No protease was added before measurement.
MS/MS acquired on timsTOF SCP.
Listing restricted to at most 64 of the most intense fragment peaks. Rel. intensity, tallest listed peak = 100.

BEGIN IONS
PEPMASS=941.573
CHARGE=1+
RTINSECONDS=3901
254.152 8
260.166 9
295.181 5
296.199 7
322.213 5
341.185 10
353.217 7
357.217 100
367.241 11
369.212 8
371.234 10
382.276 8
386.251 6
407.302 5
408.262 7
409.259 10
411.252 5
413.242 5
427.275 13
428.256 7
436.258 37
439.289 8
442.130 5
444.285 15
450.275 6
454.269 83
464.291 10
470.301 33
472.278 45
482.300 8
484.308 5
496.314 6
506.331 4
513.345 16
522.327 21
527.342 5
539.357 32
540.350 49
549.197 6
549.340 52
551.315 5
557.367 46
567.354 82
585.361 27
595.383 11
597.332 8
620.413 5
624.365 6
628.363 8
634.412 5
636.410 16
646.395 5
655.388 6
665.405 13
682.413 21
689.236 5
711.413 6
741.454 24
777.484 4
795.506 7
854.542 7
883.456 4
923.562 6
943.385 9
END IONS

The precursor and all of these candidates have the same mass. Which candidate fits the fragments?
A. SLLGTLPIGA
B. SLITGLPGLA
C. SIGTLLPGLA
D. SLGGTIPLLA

The answer is A. For the b and y ions, the match counts are 11 for A, 9 for B, 8 for C and 2 for D.

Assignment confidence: very high
Annotation: 260.166: y(3) +IGA, 357.217: y(4) +P, 470.301: y(5) +L, 628.363: y(7) +GT, 741.454: y(8) +L, 854.542: y(9) +L, 371.234: b(4), 472.278: b(5) +T, 585.361: b(6) +L, 682.413: b(7) +P, 795.506: b(8) +I, 454.269: b(5)-H2O, 567.354: b(6)-H2O, 777.484: b(8)-H2O, 444.285: a(5), 557.367: a(6), 923.562: precursor-H2O, 369.212: internal-GTLP